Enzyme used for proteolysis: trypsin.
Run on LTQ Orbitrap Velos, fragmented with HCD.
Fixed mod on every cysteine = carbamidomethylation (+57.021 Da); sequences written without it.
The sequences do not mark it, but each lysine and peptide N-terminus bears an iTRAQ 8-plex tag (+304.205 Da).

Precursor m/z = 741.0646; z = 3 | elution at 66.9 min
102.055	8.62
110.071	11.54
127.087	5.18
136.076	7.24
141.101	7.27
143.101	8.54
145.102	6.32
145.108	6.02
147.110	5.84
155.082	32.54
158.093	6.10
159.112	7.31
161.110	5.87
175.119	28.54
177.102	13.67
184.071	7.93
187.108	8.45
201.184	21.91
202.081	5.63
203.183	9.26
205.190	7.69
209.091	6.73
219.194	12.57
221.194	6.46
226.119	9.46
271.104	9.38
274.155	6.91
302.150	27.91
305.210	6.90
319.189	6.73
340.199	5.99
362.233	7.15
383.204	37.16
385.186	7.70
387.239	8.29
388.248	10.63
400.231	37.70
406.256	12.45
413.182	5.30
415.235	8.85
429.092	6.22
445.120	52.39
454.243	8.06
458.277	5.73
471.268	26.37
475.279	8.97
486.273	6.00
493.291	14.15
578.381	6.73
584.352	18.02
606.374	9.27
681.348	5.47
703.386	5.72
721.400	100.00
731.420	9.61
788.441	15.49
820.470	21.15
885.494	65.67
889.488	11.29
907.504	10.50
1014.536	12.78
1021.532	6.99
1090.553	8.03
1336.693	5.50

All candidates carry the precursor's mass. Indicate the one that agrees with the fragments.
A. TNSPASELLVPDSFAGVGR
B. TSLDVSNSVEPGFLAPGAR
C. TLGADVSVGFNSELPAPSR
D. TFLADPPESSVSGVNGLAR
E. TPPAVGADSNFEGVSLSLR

The answer is B. Match counts for b and y ions: 2 for A, 15 for B, 2 for C, 2 for D and 3 for E.

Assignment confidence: secure, 99%
Ions assigned:
102.06 → imm. E
127.09 → int PG-CO
155.08 → int PG
158.09 → y(1)-NH3
159.11 → int VS-CO
175.12 → y(1)
184.07 → int SN-H2O
187.11 → int VS
202.08 → int SN
226.12 → int APG
302.15 → int PGF
305.21 → whole tag
383.20 → y(4)-NH3
400.23 → y(4)
406.26 → b(1)
415.24 → int PGFL
454.24 → y(5)-NH3
471.27 → y(5)
475.28 → b(2)-H2O
486.27 → int PGFLA
493.29 → b(2)
578.38 → a(3)
584.35 → y(6)
606.37 → b(3)
703.39 → b(4)-H2O
721.40 → b(4)
731.42 → y(7)
788.44 → y(8)
820.47 → b(5)
885.49 → y(9)
889.49 → b(6)-H2O
907.50 → b(6)
1014.54 → y(10)
1336.69 → b(10)